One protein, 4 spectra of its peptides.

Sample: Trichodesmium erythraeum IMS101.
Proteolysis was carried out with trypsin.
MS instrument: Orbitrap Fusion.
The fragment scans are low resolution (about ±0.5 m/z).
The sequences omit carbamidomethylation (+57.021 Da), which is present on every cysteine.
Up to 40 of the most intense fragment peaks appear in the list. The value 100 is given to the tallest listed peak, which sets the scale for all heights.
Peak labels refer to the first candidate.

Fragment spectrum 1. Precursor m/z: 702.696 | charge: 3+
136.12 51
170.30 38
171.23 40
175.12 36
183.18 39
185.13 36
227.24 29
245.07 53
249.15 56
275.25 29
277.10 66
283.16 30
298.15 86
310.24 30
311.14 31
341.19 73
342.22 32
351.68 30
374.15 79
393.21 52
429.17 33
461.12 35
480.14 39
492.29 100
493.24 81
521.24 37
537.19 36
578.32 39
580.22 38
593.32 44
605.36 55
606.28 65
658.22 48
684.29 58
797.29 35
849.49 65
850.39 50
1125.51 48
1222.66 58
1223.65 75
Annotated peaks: 175.12 y1 +R; 393.21 y3 +AF; 492.29 y4 +V; 605.36 y5 +I; 351.68 y6 2+ +P; 849.49 y7 +F; 1125.51 y9 +FE; 1222.66 y10 +P; 277.10 b2 +YI; 684.29 b5 +YFP; 249.15 a2; 136.12 imm(Y)
Proposed peptide: YIYFPEAPFEFPIVAFR
Assignment confidence: 99%

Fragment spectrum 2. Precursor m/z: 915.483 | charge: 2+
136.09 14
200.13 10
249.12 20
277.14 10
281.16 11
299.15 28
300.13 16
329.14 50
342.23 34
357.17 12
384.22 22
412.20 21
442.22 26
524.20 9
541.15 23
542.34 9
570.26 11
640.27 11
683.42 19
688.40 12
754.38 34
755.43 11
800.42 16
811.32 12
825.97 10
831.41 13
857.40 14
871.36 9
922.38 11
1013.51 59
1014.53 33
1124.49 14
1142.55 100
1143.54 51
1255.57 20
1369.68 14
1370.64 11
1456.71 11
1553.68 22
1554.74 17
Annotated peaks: 329.14 y3 +PGR; 442.22 y4 +L; 570.26 y5 +Q; 683.42 y6 +I; 754.38 y7 +A; 1013.51 y9 +VC; 1142.55 y10 +E; 1255.57 y11 +I; 1369.68 y12 +N; 1456.71 y13 +S; 1553.68 y14 +P; 277.14 b2 +YL; 688.40 b6; 1124.49 y10-H2O; 357.17 b3-NH3; 800.42 b7-NH3; 249.12 a2; 755.43 y7 iso1; 1014.53 y9 iso1; 1143.54 y10 iso1; 1554.74 y14 iso1
Proposed peptide: YLPSNIEVCAIQLPGR
Assignment confidence: 99%

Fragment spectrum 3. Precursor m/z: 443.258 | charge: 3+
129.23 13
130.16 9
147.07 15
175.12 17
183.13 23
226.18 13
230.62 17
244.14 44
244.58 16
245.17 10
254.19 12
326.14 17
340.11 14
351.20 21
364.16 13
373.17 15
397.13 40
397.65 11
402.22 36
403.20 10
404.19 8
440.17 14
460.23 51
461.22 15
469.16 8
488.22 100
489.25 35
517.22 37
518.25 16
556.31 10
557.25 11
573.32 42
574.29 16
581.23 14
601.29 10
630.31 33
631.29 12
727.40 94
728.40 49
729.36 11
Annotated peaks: 175.12 y1 +R; 402.22 y3 +NL; 517.22 y4 +D; 630.31 y5 +I; 727.40 y6 +P; 364.16 y6 2+; 254.19 b2 +RP; 351.20 b3 +P; 488.22 b4 +H; 244.58 b4 2+; 601.29 b5 +I; 226.18 a2; 403.20 y3 iso1; 518.25 y4 iso1; 631.29 y5 iso1; 728.40 y6 iso1
Proposed peptide: RPPHIPIDNLR
Assignment confidence: 99%

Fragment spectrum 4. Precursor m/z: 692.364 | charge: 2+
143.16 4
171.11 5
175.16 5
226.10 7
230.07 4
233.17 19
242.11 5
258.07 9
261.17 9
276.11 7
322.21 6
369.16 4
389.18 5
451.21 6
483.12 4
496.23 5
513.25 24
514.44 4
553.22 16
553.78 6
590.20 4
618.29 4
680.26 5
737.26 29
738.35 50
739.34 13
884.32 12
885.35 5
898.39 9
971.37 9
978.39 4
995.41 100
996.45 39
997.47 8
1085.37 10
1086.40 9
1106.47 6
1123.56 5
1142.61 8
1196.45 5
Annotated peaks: 175.16 y1 +R; 513.25 y4 +PQL; 738.35 y6 +PQ; 898.39 y7 +C; 995.41 y8 +P; 1123.56 y9 +Q; 261.17 b2 +IF; 389.18 b3 +Q; 496.23 y4-NH3; 978.39 y8-NH3; 1106.47 y9-NH3; 233.17 a2; 618.29 a5; 514.44 y4 iso1; 739.34 y6 iso1; 996.45 y8 iso1
Proposed peptide: IFQPCPQPQLR
Assignment confidence: 99%

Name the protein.
Thioesterase (Tery_1343, Q116B6).

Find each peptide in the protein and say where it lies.
IFQPCPQPQLR (13-23), YLPSNIEVCAIQLPGR (43-58), RPPHIPIDNLR (126-136), YIYFPEAPFEFPIVAFR (182-198).

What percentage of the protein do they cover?
55/248 residues (22%).